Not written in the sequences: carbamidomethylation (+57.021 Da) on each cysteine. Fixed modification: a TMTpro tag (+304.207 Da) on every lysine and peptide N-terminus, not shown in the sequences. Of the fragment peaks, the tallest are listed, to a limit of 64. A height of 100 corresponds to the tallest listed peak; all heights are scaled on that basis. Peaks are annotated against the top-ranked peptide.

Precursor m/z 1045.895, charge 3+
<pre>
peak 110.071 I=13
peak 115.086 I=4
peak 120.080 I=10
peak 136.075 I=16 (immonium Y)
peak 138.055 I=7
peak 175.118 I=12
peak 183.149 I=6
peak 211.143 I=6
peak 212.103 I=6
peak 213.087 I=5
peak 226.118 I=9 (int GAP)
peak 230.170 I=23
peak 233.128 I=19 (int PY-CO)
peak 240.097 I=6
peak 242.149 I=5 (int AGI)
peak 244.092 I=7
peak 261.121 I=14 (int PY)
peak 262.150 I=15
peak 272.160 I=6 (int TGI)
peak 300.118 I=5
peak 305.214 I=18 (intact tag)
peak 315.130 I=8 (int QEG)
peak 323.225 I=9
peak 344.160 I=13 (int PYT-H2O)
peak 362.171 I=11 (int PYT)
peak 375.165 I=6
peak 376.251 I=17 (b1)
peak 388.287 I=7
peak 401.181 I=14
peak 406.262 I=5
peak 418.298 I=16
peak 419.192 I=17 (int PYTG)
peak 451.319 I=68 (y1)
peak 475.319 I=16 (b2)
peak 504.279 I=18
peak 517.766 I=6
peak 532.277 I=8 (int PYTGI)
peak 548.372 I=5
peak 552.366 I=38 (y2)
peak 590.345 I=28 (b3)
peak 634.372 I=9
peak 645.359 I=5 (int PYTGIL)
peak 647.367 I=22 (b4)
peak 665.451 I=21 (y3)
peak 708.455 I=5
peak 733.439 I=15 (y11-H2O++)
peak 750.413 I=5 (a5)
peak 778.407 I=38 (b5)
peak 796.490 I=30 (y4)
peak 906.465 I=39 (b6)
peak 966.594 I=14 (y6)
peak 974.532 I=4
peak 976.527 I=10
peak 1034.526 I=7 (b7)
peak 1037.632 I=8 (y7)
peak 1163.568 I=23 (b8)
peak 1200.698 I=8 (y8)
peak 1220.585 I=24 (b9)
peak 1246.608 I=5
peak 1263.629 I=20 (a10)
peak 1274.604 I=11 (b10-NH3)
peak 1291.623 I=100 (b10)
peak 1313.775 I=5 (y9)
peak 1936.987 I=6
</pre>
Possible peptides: {"AVDGMQQEGAPYTGILYAGIMLTK": "very strong"}
Modified residues: only the fixed ones | Monoisotopic mass: 3134.6641 Da | Matched intensity: 74% | Observed mass: 3134.663 Da

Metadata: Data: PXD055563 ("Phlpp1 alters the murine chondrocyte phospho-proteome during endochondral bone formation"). Organism of origin: Mus musculus. Proteins were digested with trypsin. Which instrument? Orbitrap Fusion Lumos.